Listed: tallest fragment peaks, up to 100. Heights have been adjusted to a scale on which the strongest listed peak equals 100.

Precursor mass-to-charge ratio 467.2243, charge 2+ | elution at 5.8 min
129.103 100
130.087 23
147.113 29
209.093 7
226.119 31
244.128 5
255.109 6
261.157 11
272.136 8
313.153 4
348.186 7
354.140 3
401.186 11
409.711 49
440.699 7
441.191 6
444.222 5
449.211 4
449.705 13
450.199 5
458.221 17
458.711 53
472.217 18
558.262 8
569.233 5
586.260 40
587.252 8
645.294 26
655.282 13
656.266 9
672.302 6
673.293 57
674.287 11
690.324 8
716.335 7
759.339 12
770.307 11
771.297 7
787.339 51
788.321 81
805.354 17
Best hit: DREANSNK
Estimated confidence: almost certain
Next best: none close
PTMs: none
Formula: C35H60N14O16
Intensity explained: 70%
Source protein: Heterodisulfide reductase, A subunit (hdrA, Q729E9)
Protein positions: 106-113
Taxon: Nitratidesulfovibrio vulgaris
Precursor neutral mass: 932.434 Da
Fragment annotation: 129.103 y_1-H2O+; 130.087 y_1-NH3+; 147.113 y_1+; 244.128 y_2-NH3+; 255.109 b_2-NH3+; 261.157 y_2+; 272.136 b_2+; 348.186 y_3+; 409.711 y_7++; 444.222 y_4-H2O+; 458.221 prec-H2O++; 458.711 prec-NH3++; 472.217 b_4+; 558.262 a_5+; 569.233 b_5-NH3+; 586.260 b_5+; 645.294 a_6+; 655.282 b_6-H2O+; 656.266 b_6-NH3+; 673.293 b_6+; 759.339 a_7+; 770.307 b_7-NH3+; 787.339 b_7+

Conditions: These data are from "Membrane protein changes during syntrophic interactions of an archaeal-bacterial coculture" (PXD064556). The study's record names Nitratidesulfovibrio vulgaris str. Hildenborough and Methanococcus maripaludis S2. Conditions of this sample: material: whole cells; medium: CCMA medium, anaerobic, 37 °C; time: stationary phase. Peptides were produced with trypsin as the protease. Run on Orbitrap Exploris 480, fragmented with HCD.